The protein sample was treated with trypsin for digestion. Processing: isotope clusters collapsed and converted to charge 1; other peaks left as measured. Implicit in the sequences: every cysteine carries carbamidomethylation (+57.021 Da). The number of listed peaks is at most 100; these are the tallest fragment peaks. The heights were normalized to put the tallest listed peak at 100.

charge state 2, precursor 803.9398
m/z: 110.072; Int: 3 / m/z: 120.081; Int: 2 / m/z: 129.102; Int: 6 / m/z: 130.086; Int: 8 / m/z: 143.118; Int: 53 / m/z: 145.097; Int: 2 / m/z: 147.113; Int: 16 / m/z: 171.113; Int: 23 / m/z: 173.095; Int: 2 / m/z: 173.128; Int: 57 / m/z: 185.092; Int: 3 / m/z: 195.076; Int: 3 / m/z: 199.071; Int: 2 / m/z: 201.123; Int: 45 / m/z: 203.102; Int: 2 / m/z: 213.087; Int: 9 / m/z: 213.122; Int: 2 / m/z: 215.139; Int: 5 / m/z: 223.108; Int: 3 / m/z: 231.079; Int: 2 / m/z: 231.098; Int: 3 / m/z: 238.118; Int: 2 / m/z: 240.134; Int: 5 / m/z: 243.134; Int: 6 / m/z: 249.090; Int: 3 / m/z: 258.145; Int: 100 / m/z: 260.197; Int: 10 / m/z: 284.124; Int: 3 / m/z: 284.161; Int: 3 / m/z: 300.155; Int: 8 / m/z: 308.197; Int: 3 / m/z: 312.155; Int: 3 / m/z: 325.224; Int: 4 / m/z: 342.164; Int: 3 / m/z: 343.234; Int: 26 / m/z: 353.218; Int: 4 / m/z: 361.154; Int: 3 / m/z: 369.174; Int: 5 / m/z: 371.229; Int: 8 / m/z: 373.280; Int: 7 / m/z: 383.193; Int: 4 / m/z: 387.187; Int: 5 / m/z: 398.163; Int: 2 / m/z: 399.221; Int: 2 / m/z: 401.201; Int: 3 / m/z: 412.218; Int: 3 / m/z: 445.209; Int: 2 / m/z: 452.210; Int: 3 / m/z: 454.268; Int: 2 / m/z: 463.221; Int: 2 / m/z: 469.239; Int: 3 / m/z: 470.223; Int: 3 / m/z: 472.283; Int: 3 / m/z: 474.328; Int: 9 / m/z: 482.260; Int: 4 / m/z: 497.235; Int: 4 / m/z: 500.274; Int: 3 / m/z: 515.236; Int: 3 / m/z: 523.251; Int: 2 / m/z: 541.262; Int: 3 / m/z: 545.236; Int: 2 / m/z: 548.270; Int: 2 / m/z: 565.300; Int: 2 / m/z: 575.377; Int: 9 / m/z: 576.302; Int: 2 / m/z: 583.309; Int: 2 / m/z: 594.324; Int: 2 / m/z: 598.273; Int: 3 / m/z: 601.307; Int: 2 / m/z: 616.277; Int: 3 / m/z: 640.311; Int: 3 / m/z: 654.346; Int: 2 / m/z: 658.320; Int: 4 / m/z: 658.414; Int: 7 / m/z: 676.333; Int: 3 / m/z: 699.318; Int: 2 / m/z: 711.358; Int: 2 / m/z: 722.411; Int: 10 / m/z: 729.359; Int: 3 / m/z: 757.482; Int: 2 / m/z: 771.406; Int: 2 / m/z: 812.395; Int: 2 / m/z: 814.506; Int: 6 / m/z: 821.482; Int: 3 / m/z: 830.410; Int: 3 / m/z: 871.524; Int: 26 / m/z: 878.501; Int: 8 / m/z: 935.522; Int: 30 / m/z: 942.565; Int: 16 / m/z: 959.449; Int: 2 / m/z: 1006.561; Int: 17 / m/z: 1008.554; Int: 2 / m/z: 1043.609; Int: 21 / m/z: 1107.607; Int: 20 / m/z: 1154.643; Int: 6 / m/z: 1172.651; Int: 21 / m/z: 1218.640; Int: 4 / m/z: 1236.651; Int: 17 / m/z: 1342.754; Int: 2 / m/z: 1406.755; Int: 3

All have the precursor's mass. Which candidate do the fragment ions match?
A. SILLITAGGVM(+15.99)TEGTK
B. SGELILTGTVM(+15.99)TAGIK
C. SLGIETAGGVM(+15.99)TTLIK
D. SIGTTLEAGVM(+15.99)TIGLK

Answer: C
Tally of matched b and y ions: 3 for A, 5 for B, 17 for C and 6 for D.

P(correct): 99%
Fragment matches:
- 129.10: y1-H2O
- 130.09: y1-NH3
- 143.12: internal LG-CO
- 147.11: y1
- 171.11: internal LG
- 173.13: a2
- 185.09: internal TT-H2O
- 201.12: b2
- 203.10: internal TT
- 213.09: internal ET-H2O
- 215.14: internal TL
- 231.08: internal M(+15.99)T-H2O
- 231.10: internal ET
- 240.13: b3-H2O
- 243.13: internal IE
- 249.09: internal M(+15.99)T
- 258.15: b3
- 260.20: y2
- 300.16: internal GIE
- 343.23: a4
- 353.22: b4-H2O
- 361.15: internal GGVM(+15.99)
- 371.23: b4
- 373.28: y3
- 401.20: internal GIET
- 463.22: internal M(+15.99)TTL
- 474.33: y4
- 482.26: b5-H2O
- 500.27: b5
- 575.38: y5
- 583.31: b6-H2O
- 654.35: b7-H2O
- 658.41: y6-CH4SO
- 722.41: y6
- 757.48: y7-CH4SO
- 814.51: y8-CH4SO
- 821.48: y7
- 871.52: y9-CH4SO
- 878.50: y8
- 935.52: y9
- 942.57: y10-CH4SO
- 1006.56: y10
- 1043.61: y11-CH4SO
- 1107.61: y11
- 1172.65: y12-CH4SO
- 1218.64: y12-H2O
- 1236.65: y12
- 1342.75: y14-CH4SO
- 1406.76: y14